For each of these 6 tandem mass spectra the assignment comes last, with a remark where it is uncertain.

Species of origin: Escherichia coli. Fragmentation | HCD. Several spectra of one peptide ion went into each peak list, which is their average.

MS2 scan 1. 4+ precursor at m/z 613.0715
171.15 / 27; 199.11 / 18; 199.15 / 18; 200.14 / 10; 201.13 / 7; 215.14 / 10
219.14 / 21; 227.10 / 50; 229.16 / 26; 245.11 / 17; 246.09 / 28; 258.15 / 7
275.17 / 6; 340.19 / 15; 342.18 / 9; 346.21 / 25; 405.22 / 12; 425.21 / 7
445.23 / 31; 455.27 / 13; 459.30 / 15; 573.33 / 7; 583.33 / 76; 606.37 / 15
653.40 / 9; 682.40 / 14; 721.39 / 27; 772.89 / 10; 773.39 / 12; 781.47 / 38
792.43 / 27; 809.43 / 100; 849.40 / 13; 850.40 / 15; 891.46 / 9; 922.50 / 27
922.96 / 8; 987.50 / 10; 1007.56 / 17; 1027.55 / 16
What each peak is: 246.09 is b2 | 721.39 is y6 | 792.43 is y7 | 346.21 is y3 | 459.30 is y4 | 606.37 is y5 | 773.39 is b13²⁺ M+1 | 772.89 is b13²⁺ | 258.15 is y2-NH3 | 275.17 is y2
Interpretation: MNIEELKKQAETEIADFIAQK 90%
Elemental formula: C107H177N27O36S
Share of listed intensity explained: 21%
Cleavages seen: 8 of 20
Protein: Protein GnsA (gnsA, P0AC92)
Residues: 1-21

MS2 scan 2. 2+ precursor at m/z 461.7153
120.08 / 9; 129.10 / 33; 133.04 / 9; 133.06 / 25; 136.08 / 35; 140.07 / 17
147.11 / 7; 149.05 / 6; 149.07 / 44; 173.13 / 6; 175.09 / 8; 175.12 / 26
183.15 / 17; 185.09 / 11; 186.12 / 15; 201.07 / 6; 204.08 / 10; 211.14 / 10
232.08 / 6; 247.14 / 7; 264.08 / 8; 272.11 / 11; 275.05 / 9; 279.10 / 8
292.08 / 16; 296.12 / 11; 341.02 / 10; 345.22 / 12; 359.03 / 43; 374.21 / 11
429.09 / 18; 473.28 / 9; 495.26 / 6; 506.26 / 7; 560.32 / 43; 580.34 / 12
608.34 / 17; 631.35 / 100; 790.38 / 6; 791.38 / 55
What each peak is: 631.35 is y6 | 791.38 is y7 | 560.32 is y5 | 175.12 is y1 | 292.08 is b2 | 345.22 is y3 | 473.28 is y4 | 133.04 is imm(C(cam)) | 264.08 is a2
Interpretation: MC[Carbamidomethyl]ASQGLR 99%
Elemental formula: C35H63N13O12S2
Share of listed intensity explained: 39%
Cleavages seen: 6 of 7
Protein: Uridine phosphorylase (udp, P12758)
Residues: 205-212

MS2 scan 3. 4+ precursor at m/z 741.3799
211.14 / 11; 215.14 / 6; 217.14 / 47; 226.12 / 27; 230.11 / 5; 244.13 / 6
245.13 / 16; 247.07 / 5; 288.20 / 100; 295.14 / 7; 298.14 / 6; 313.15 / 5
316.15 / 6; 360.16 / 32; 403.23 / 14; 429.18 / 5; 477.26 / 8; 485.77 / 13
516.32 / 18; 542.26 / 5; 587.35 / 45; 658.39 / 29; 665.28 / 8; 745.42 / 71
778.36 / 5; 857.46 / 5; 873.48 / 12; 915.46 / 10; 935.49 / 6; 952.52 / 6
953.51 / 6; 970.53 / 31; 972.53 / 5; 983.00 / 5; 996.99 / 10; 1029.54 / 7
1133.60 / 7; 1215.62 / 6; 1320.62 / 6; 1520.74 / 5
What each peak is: 288.20 is y2 | 745.42 is y7 | 217.14 is a2 | 587.35 is y5 | 360.16 is b3 | 970.53 is y9 | 658.39 is y6 | 226.12 is int PQ | 516.32 is y4 | 245.13 is b2 | 403.23 is y3 | 485.77 is y9²⁺ | 873.48 is y8 | 996.99 is b16²⁺ | 477.26 is y9-NH3²⁺ | 295.14 is int PQS-H2O | 1133.60 is y10 | 1029.54 is b9 | 1215.62 is b10 | 316.15 is int DLS | 953.51 is y9-NH3 | 952.52 is y9-H2O | 244.13 is int DK | 298.14 is int DLS-H2O | 542.26 is b5-H2O | 313.15 is int PQS | 247.07 is int MD | 230.11 is int SAA
Interpretation: LMDLSINKNWIDKEEYPQSAAIDLR 99%
Elemental formula: C131H208N34O42S
Share of listed intensity explained: 88%
Cleavages seen: 13 of 24

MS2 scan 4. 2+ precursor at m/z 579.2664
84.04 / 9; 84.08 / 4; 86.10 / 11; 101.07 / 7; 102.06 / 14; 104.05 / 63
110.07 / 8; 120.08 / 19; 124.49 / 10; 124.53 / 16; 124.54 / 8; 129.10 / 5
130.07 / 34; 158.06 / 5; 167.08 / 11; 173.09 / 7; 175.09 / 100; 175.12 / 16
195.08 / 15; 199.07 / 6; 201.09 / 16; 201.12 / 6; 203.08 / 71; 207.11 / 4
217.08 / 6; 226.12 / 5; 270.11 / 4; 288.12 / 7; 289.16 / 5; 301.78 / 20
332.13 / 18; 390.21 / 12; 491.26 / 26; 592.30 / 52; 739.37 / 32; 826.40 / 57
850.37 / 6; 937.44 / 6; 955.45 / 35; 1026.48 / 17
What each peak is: 175.09 is a2 | 203.08 is b2 | 104.05 is imm(M) | 826.40 is y7 | 592.30 is y5 | 955.45 is y8 | 739.37 is y6 | 491.26 is y4 | 120.08 is imm(F) | 332.13 is b3 | 1026.48 is y9 | 201.09 is int AE | 175.12 is y1 | 102.06 is imm(E) | 390.21 is y3 | 84.04 is imm(E-H2O) | 173.09 is int AE-CO | 288.12 is int AES | 937.44 is y8-H2O | 217.08 is int ES | 199.07 is int ES-H2O | 289.16 is y2 | 270.11 is int AES-H2O
Interpretation: MAESFTTTNR 99%
Elemental formula: C47H76N14O18S
Share of listed intensity explained: 77%
Cleavages seen: 9 of 9
Protein: Macrodomain Ori protein (maoP, P0ADN2)
Residues: 1-10

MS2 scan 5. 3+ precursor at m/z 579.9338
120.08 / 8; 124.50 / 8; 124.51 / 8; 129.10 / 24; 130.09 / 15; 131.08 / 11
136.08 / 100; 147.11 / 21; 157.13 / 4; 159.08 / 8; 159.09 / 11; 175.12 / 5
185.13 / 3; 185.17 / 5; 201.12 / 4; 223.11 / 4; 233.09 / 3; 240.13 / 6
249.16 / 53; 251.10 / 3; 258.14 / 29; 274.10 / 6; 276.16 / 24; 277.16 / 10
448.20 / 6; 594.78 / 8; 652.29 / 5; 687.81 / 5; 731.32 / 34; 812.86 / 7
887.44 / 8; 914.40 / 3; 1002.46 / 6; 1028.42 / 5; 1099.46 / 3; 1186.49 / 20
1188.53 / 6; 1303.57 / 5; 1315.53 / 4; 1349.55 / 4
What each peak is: 136.08 is imm(Y) | 249.16 is a2 | 258.14 is y2-H2O | 129.10 is y1-H2O | 276.16 is y2 | 147.11 is y1 | 130.09 is y1-NH3 | 159.09 is imm(W) | 131.08 is int SA-CO | 277.16 is b2 | 594.78 is y9²⁺ | 159.08 is int SA | 887.44 is y7 | 812.86 is y13²⁺ | 448.20 is y4 | 1002.46 is y8 | 274.10 is int SAD | 1303.57 is y10 | 687.81 is y11²⁺ | 652.29 is y10²⁺ | 223.11 is int YS-CO | 251.10 is int YS | 233.09 is int YS-H2O
Interpretation: LYSADWDRPWGDEK 99%
Elemental formula: C79H108N20O25
Share of listed intensity explained: 74%
Cleavages seen: 10 of 13
Protein: Zinc chaperone YjiA (yjiA, P24203)
Residues: 279-292

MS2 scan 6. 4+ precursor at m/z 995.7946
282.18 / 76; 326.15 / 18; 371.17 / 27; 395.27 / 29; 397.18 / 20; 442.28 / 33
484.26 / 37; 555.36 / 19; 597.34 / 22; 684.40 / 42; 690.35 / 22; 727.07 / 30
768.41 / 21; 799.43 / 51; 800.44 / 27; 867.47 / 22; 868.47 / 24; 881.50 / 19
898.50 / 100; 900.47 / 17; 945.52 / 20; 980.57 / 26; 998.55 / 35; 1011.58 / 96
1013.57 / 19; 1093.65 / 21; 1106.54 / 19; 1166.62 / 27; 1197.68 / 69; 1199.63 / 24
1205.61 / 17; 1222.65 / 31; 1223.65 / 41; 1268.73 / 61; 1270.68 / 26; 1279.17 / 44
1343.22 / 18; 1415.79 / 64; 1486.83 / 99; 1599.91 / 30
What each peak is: 1279.17 is y24²⁺ | 484.26 is b5 | 998.55 is y19²⁺ | 442.28 is y4 | 371.17 is b4 | 1270.68 is y24-NH3²⁺ | 597.34 is b6 | 1343.22 is y25²⁺
Interpretation: MAPALLTGNTIVIKPSEFTPNN[Deamidated]AIAFAKIVDEIGLPRG 25% / MAPALLTGNTIVIKPSEFTPN[Deamidated]NAIAFAKIVDEIGLPRG 25% / MAPALLTGNTIVIKPSEFTPNNAIAFAKIVDEIGLPR[Deamidated]G 10%
Positional isomers that this scan does not fully resolve.